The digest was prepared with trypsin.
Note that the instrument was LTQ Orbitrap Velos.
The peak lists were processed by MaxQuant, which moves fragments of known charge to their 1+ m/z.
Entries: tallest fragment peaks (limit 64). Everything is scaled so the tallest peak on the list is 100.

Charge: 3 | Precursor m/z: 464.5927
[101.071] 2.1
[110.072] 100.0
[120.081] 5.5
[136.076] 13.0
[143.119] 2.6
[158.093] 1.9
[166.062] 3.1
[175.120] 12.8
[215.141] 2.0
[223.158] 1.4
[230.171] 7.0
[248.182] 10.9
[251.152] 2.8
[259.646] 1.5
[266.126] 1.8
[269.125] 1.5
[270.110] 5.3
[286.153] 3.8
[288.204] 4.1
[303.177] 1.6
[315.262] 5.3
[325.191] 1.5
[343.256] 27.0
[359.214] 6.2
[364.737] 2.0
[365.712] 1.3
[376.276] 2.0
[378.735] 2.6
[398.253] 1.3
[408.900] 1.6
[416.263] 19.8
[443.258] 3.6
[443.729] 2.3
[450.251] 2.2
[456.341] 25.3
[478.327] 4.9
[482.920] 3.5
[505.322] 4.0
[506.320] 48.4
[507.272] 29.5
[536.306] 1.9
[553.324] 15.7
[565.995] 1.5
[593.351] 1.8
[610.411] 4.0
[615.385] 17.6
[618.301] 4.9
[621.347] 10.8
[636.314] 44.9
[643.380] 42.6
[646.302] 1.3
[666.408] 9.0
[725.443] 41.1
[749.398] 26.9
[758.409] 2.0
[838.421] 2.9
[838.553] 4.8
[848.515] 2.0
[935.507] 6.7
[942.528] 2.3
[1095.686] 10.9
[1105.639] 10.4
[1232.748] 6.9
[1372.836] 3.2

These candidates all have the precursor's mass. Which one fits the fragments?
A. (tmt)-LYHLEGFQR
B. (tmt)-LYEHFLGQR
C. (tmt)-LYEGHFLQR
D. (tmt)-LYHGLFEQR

Option A.

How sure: secure
Ions assigned: 101.071 imm Q | 110.072 imm H | 120.081 imm F | 136.076 imm Y | 158.093 y1-NH3 | 175.120 y1 | 223.158 int HL-CO | 230.171 cleaved tag | 251.152 int HL | 286.153 y2-NH3 | 303.177 y2 | 315.262 a1 | 343.256 b1 | 378.735 b4^2+ | 443.258 b5^2+ | 443.729 y7^2+ | 450.251 y3 | 478.327 a2 | 506.320 b2 | 507.272 y4 | 615.385 a3 | 618.301 y5-H2O | 636.314 y5 | 643.380 b3 | 749.398 y6 | 942.528 b6